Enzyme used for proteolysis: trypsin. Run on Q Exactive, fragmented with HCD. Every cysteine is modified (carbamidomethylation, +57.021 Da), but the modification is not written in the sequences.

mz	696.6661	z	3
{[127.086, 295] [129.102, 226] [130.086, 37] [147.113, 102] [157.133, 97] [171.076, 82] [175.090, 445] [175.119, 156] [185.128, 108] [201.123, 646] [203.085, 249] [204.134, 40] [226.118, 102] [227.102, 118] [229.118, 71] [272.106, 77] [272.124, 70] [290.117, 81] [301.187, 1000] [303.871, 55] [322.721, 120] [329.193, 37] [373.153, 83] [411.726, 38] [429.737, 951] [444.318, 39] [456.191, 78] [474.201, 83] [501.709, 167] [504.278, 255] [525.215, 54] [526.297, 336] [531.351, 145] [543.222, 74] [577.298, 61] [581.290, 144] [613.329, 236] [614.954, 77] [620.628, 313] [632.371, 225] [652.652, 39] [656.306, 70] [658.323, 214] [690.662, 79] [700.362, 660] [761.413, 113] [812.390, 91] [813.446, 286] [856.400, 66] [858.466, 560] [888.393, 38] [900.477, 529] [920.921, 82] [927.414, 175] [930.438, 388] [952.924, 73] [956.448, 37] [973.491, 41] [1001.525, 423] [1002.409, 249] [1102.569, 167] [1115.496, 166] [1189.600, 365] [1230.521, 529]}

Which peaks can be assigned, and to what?
175.119 is y1, 504.278 is y4, 632.371 is y5, 761.413 is y6, 858.466 is y7, 429.737 is y7++, 973.491 is y8, 581.290 is y10++, 930.438 is y16++, 620.628 is y16+++, 658.323 is y17+++, 229.118 is b2, 812.390 is b7, 927.414 is b8, 1115.496 is b10, 1230.521 is b11, 201.123 is a2, 690.662 is p-H2O+++

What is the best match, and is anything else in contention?
1) DLPNRTDDTSDPEKTVER - 99%
Likely also present: AMSTTSISSPQPGK (2+), giving 147.113 is y1, 203.085 is b2, 204.134 is y2, 290.117 is b3, 301.187 is y3, 526.297 is y5, 613.329 is y6, 700.362 is y7, 813.446 is y8, 900.477 is y9, 1001.525 is y10, 1102.569 is y11, 1189.600 is y12